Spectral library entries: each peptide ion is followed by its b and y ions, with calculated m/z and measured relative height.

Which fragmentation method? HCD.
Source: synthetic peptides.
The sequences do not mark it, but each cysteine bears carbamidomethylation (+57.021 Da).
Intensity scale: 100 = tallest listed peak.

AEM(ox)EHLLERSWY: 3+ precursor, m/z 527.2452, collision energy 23
> [182.081,28] y1
> [201.087,22] b2
> [307.616,3] b5^2
> [348.122,2] b3
> [364.158,6] b6^2
> [420.700,3] b7^2
> [483.756,3] y7^2
> [552.285,5] y8^2
> [563.271,1] b9^2
> [606.788,3] b10^2
> [611.294,3] y4
> [614.224,7] b5
> [616.807,8] y9^2
> [690.324,100] y10^2
> [699.827,13] b11^2
> [727.308,3] b6
> [740.336,12] y5
> [754.846,35] y11^2
> [853.420,11] y6
> [966.504,2] y7

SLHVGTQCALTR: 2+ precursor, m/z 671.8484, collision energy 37
> [175.119,11] y1
> [201.123,3] b2
> [338.182,58] b3
> [389.251,2] y3
> [437.251,4] b4
> [460.288,3] y4
> [571.790,13] y10^2
> [620.318,4] y5
> [748.377,4] y6
> [849.425,10] y7
> [906.446,100] y8
> [954.446,1] b9
> [1005.515,57] y9
> [1142.573,6] y10

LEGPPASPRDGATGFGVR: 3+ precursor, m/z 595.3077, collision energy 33
> [175.119,5] y1
> [243.134,14] b2
> [300.155,3] b3
> [535.299,2] y5
> [566.797,5] y11^2
> [610.313,9] y12^2
> [636.346,1] y6
> [645.831,10] y13^2
> [694.357,67] y14^2
> [742.884,14] y15^2
> [749.383,1] b8
> [764.405,5] y8
> [771.395,100] y16^2
> [835.916,21] y17^2

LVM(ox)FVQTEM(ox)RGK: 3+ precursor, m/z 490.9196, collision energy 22
> [213.160,15] b2
> [360.195,5] b3
> [433.213,2] y7^2
> [507.271,2] y4
> [556.282,21] y9^2
> [629.800,100] y10^2
> [679.334,19] y11^2
> [737.361,2] y6
> [865.420,1] y7

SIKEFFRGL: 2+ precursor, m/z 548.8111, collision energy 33
> [201.123,8] b2
> [329.218,2] b3
> [345.224,4] y3
> [448.753,67] y7^2
> [454.753,2] b7^2
> [458.261,10] b4
> [492.293,16] y4
> [505.295,4] y8^2
> [605.329,1] b5
> [639.361,57] y5
> [768.404,100] y6
> [896.499,66] y7

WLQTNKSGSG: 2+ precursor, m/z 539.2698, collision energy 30
> [163.071,16] y2
> [220.093,4] y3
> [300.171,62] b2
> [307.125,4] y4
> [389.688,8] y8^2
> [428.229,14] b3
> [435.220,21] y5
> [446.230,9] y9^2
> [549.263,27] y6
> [650.310,88] y7
> [778.369,100] y8
> [891.453,47] y9
> [915.468,4] b8

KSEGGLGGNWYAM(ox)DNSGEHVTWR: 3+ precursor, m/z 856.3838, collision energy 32
> [175.119,63] y1
> [349.690,33] y5^2
> [361.198,33] y2
> [442.722,19] y7^2
> [462.246,100] y3
> [486.238,12] y8^2
> [543.260,13] y9^2
> [561.314,43] y4
> [572.304,24] b6
> [600.773,18] y10^2
> [629.325,10] b7
> [674.291,18] y11^2
> [686.347,11] b8
> [698.373,52] y5
> [709.810,17] y12^2
> [791.341,13] y13^2
> [800.390,65] b9
> [827.416,17] y6
> [884.437,48] y7
> [971.469,36] y8
> [986.469,39] b10
> [1085.512,29] y9
> [1149.532,13] b11
> [1200.539,38] y10
> [1220.569,22] b12
> [1347.575,13] y11
> [1418.612,12] y12

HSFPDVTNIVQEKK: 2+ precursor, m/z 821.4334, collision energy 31
> [147.113,14] y1
> [225.098,100] b2
> [275.208,16] y2
> [372.167,43] b3
> [404.250,6] y3
> [532.309,16] y4
> [584.246,6] b5
> [631.377,13] y5
> [635.854,18] y11^2
> [683.315,6] b6
> [684.333,4] b12^2
> [709.388,11] y12^2
> [748.381,4] b13^2
> [752.904,5] y13^2
> [784.362,4] b7
> [858.504,5] y7
> [898.405,6] b8
> [959.552,15] y8
> [1011.489,13] b9
> [1058.620,9] y9
> [1110.558,11] b10
> [1173.647,8] y10
> [1238.616,7] b11
> [1270.700,79] y11
> [1367.659,6] b12
> [1417.769,33] y12
> [1504.801,12] y13

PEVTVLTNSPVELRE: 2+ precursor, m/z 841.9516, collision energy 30
> [227.103,100] b2
> [304.162,6] y2
> [326.171,64] b3
> [417.246,17] y3
> [427.219,34] b4
> [526.287,17] b5
> [546.288,7] y4
> [639.371,9] b6
> [645.357,3] y5
> [742.409,25] y6
> [829.441,20] y7
> [941.494,3] b9
> [943.484,31] y8
> [1044.532,62] y9
> [1157.616,68] y10
> [1256.684,20] y11
> [1357.732,26] y12
> [1456.801,10] y13

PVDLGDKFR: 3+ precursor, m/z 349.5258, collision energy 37
> [175.119,58] y1
> [197.128,15] b2
> [311.669,16] y5^2
> [312.155,47] b3
> [322.187,61] y2
> [368.211,12] y6^2
> [450.282,100] y3
> [565.309,22] y4
> [622.331,99] y5
> [735.415,27] y6
> [850.442,29] y7